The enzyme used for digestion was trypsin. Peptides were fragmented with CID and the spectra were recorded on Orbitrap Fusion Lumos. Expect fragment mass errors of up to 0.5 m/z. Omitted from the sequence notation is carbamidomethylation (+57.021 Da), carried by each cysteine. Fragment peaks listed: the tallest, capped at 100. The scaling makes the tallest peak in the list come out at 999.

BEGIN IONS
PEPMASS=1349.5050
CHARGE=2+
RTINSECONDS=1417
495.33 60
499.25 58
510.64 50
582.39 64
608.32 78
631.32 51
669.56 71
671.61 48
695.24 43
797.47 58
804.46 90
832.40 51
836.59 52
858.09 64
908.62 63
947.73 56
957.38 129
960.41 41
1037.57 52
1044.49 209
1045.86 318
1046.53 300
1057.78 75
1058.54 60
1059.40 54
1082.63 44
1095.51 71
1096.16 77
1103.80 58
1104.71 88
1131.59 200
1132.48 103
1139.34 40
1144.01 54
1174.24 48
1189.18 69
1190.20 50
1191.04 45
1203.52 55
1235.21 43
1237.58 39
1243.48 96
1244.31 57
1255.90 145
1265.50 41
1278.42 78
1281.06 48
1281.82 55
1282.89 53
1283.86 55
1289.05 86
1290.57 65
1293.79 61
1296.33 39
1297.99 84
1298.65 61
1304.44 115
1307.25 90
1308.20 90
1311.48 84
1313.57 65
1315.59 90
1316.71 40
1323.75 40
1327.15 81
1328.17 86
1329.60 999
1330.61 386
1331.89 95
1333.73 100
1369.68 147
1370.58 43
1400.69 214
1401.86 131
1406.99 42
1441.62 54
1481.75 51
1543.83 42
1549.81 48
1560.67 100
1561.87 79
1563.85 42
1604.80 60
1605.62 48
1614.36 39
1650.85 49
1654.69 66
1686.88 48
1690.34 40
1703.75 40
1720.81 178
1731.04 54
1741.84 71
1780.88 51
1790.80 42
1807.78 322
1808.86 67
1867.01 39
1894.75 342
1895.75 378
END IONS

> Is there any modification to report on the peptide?
Nope.

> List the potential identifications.
STCCVPVSSCCAPTSSCQSSCCR
ID confidence: firm, 99%
Alternatives: none

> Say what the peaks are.
y11 = 1329.60; y11 isotope = 1330.61; y16 isotope = 1895.75; y16 = 1894.75; y15 = 1807.78; y18++ = 1045.86; y12 = 1400.69; y8 = 1044.49; y9 = 1131.59; y14 = 1720.81; b12 = 1369.68; y21++ = 1255.90; y12 isotope = 1401.86; y7 = 957.38; y9 isotope = 1132.48; y13 = 1560.67; b7 = 804.46; b5 = 608.32; b16 = 1741.84; y19++ = 1095.51; y15 isotope = 1808.86; b15 = 1654.69; y4 = 582.39; b11 = 1298.65; y3 = 495.33; y6 = 797.47; b14-H2O = 1549.81; b12 isotope = 1370.58; y15-NH3 = 1790.80; b9-H2O = 960.41; y14-NH3 = 1703.75

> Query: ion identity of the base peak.
At m/z 1329.60: y11, corresponding to the last 11 residues (PTSSCQSSCCR), charge 1+.

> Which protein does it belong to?
Keratin-associated protein 10-11 (KRTAP10-11, P60412), residues 247 to 269.

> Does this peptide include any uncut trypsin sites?
Zero.

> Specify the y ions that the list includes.
y3, y4, y6, y7, y8, y9, y11, y12, y13, y14, y15, y16, y18, y19 and y21.